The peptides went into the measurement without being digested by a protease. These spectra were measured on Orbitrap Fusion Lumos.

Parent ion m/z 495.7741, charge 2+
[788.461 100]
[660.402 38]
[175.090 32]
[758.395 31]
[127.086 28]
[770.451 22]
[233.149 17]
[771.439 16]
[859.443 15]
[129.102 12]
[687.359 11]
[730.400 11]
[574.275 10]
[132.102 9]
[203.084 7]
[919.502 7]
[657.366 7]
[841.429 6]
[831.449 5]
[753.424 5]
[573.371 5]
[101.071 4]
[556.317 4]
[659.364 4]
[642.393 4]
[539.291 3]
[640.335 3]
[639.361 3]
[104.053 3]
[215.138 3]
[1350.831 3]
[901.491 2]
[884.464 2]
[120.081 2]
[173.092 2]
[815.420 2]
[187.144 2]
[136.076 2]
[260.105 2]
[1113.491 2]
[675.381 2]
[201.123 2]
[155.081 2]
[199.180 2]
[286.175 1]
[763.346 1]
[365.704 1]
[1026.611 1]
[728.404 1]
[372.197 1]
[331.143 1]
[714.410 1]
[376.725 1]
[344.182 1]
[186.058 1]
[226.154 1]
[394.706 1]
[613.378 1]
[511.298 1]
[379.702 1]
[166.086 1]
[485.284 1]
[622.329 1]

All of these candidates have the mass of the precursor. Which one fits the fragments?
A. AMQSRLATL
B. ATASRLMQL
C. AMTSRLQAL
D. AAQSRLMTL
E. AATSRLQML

Candidate A. Match counts for b and y ions: 14 for A, 4 for B, 6 for C, 6 for D and 4 for E.

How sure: very strong, 99%
Peak assignments:
101.071  Q immonium
104.053  M immonium
132.102  y1
155.081  internal AT-H2O
173.092  internal AT
175.090  a2
203.084  b2
215.138  y2-H2O
233.149  y2
260.105  internal MQ
286.175  y3-H2O
331.143  b3
344.182  b6^2
372.197  internal QSR
379.702  b7^2
485.284  internal QSRL
573.371  y5
574.275  b5
642.393  y6-H2O
659.364  a6
660.402  y6
687.359  b6
730.400  a7
758.395  b7
770.451  y7-H2O
771.439  y7-NH3
788.461  y7
831.449  a8
841.429  b8-H2O
859.443  b8
901.491  y8-H2O
919.502  y8